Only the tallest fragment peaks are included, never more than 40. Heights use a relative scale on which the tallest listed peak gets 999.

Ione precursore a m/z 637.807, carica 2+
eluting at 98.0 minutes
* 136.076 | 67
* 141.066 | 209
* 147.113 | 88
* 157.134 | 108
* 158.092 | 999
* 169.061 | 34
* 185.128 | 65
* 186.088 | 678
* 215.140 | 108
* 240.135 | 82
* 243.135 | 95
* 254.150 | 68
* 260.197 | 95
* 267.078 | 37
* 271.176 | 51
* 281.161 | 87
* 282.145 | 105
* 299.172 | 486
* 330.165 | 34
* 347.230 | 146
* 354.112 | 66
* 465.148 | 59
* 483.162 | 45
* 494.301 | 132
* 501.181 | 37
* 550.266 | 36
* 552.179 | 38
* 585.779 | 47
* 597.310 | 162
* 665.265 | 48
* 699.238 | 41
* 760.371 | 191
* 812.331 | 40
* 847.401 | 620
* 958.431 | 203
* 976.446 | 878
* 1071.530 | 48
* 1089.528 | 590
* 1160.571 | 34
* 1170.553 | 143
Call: NALESYCFSIK
Chance of being right: 0.99
Could also be: none
Modified residues: none
Explained intensity: 88%
Bond coverage: 10 of 10
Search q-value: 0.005
Order taken from the database: none
Peak identities: 136.076 [immonium Y], 147.113 [y1], 157.134 [int(AL-CO)], 158.092 [a2], 169.061 [b2-NH3], 185.128 [int(AL)], 186.088 [b2], 215.140 [int(LE-CO)], 243.135 [int(LE)], 260.197 [y2], 267.078 [int(YC)], 271.176 [a3], 281.161 [b3-H2O], 282.145 [b3-NH3], 299.172 [b3], 330.165 [int(LES)], 347.230 [y3], 354.112 [int(SYC)], 494.301 [y4], 501.181 [int(SYCF)], 597.310 [y5], 760.371 [y6], 847.401 [y7], 958.431 [y8-H2O], 976.446 [y8], 1071.530 [y9-H2O], 1089.528 [y9], 1160.571 [y10]

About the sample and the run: Organisms in this study: Ramazzottius varieornatus and Hypsibius exemplaris. The sample: material: storage cells; treatment: starved 48 h. Cleaved with trypsin. Spectra from Orbitrap Exploris 480, fragmentation method HCD.